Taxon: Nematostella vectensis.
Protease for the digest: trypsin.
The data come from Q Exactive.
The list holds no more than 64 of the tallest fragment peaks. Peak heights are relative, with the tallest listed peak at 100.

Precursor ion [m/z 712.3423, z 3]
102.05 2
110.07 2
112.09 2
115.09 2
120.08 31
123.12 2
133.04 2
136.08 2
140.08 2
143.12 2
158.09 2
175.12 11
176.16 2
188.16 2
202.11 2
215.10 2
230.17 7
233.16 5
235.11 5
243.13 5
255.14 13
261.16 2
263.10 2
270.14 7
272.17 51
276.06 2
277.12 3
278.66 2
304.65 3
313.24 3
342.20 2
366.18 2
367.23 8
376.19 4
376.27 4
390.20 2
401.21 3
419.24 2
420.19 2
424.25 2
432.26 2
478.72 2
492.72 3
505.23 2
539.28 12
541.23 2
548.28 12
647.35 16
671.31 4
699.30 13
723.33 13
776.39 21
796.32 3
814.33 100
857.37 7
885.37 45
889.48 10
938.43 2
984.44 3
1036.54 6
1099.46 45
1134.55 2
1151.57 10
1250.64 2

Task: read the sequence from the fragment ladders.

The neutral mass of the precursor (m/z 712.3423, 3+) is 2134.005 Da.

y series | from C-terminus | start H2O + H+ (19.018):
y1 175.12: +156.10 = R
y2 272.17: +97.05 = P
y3 401.21: +129.04 = E
y4 548.28: +147.07 = F
y5 647.35: +99.07 = V
y6 776.39: +129.04 = E
y7 889.48: +113.09 = L/I
y8 1036.54: +147.06 = F
y9 1151.57: +115.03 = D
y10 1250.64: +99.07 = V
From the last y ion to the intact peptide (MH+): 884.37 = a gap, not read here

b series read N-terminus first; origin at a proton (1.007):
b1 367.23: +366.22 = H with the terminal +229.16
b2 424.25: +57.02 = G
b3 539.28: +115.03 = possibly D
b4 699.30: +160.02 = C(+57.02)
b5 814.33: +115.03 = D
b6 885.37: +71.04 = A
b7 984.44: +99.07 = V
b8 1099.46: +115.02 = D

Combined: [TMT6plex]-HG<115.03>C[Carbamidomethyl]DAVDFLEVFEPR. These steps give only the mass of each gap. L = Leu or Ile.

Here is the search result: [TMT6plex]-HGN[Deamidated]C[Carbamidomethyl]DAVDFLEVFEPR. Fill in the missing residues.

- N[Deamidated]: calculated 115.027, observed 115.03
Calculated mass 2133.999 Da; observed 2134.005 Da.

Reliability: 99%
Ion assignments: y1 (175.12), y2 (272.17), y3 (401.21), y4 (548.28), y5 (647.35), y6 (776.39), y7 (889.48), y8 (1036.54), y9 (1151.57), y10 (1250.64), b1 (367.23), b2 (424.25), b3 (539.28), b3 2+ (270.14), b4 (699.30), b5 (814.33), b6 (885.37), b7 (984.44), b7 2+ (492.72), b8 (1099.46), y1-NH3 (158.09), y2-NH3 (255.14), y9-NH3 (1134.55), b5-H2O (796.32), b8-H2O 2+ (541.23), b10-H2O 2+ (671.31), a6 (857.37), VD internal (215.10), FL-CO internal (233.16), DF-CO internal (235.11), LE internal (243.13), FL internal (261.16), DF internal (263.10), N[Deamidated]C[Carbamidomethyl] internal (276.06), FE internal (277.12), LEV internal (342.20), DFL internal (376.19), FLE internal (390.20), DFLE internal (505.23), imm E (102.05), imm H (110.07), imm R-NH3 (112.09), imm F (120.08), imm C(cam) (133.04), tag ion (230.17)